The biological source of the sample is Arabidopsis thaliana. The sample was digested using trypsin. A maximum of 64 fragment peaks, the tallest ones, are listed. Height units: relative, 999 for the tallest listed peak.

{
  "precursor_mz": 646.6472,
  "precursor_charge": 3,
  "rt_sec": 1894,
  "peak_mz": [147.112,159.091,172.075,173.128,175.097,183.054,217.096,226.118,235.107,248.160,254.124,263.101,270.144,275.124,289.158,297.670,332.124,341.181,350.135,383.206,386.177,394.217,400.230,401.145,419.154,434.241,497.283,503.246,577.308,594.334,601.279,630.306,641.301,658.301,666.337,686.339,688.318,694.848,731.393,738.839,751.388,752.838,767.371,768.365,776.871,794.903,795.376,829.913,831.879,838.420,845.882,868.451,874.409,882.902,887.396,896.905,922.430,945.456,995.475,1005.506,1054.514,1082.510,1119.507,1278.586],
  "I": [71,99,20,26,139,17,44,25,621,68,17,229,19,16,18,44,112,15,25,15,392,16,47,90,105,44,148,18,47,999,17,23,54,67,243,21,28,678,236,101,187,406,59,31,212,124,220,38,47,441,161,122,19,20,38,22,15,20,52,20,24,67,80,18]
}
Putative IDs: {"DFSSLGPQTHHHPPPQR": "99%"}
Modifications: none | Theoretical neutral mass: 1936.9292 Da | Mass error: -4.9 ppm | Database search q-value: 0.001 | Precursor neutral mass: 1936.920 Da | Residues whose order the peaks leave open: D1-F2, P7-T9, P15-R17
Peak annotations:
400.230  y3
497.283  y4
594.334  y5
297.670  y5^2
731.393  y6
868.451  y7
1005.506  y8
666.337  y11^2
694.848  y12^2
751.388  y13^2
794.903  y14^2
838.420  y15^2
263.101  b2
350.135  b3
383.206  y3-NH3
577.308  y5-NH3
289.158  y5-NH3^2
686.339  y12-NH3^2
829.913  y15-NH3^2
332.124  b3-H2O
419.154  b4-H2O
235.107  a2
226.118  int(PQ)
275.124  int(HH)
601.279  int(PQTHH)